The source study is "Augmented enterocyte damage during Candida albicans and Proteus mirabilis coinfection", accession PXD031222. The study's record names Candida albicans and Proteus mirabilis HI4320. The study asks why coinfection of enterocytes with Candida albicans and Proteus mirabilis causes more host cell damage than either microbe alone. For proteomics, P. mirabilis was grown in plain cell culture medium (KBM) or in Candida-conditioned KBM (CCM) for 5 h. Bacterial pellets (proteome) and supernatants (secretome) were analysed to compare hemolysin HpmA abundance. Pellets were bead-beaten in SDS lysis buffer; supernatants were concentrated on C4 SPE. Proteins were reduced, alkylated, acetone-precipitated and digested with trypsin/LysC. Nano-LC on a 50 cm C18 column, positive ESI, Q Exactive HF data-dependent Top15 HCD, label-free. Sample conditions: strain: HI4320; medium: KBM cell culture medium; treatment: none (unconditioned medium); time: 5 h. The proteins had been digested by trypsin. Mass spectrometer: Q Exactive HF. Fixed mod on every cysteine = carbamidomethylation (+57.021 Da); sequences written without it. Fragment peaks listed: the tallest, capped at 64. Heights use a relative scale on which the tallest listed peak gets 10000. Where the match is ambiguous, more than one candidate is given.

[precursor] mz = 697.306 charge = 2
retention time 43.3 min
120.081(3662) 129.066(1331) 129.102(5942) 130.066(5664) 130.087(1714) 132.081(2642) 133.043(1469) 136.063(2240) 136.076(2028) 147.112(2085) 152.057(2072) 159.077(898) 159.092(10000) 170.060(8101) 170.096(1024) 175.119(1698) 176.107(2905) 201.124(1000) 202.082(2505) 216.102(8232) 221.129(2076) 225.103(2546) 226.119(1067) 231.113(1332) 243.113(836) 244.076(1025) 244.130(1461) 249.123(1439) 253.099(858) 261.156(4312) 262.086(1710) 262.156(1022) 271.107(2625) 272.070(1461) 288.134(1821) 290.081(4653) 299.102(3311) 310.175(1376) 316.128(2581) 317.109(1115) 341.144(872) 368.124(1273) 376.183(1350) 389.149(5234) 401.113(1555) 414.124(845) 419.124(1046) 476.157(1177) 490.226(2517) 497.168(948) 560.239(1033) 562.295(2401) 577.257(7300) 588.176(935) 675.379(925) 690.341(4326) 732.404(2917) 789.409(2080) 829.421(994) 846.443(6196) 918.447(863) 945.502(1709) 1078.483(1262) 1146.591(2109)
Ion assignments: 159.092 (Imm-W) | 577.257 (y5) | 129.102 (y1-H2O) | 389.149 (internal CEV) | 690.341 (y6) | 261.156 (y2) | 316.128 (b2) | 490.226 (y4) | 147.112 (y1) | 789.409 (y7) | 288.134 (a2) | 130.087 (y1-NH3) | 401.113 (internal ECE-H2O) | 133.043 (Imm-C(cam)) | 244.130 (y2-NH3) | 376.183 (y3) | 1078.483 (y9) | 476.157 (b3) | 317.109 (internal SND) | 419.124 (internal ECE) | 918.447 (y8)
Rank 1: WECEVISNDNK
Probability correct: 99%
Mods: only the fixed ones
Molecular formula: C58H88N16O22S
Bonds covered: 9 of 10
From protein: Na(+)-translocating NADH-quinone reductase subunit F (nqrF, B4EUT9)
Location: 133-143
Taxon: Proteus mirabilis
Observed mass: 1392.597 Da
Likely also present: FTSNVNGLTQASR (2+, m/z 697.85): 175.119 (y1) | 249.123 (b2) | 562.295 (y5) | 675.379 (y6) | 732.404 (y7) | 846.443 (y8) | 1146.591 (y11)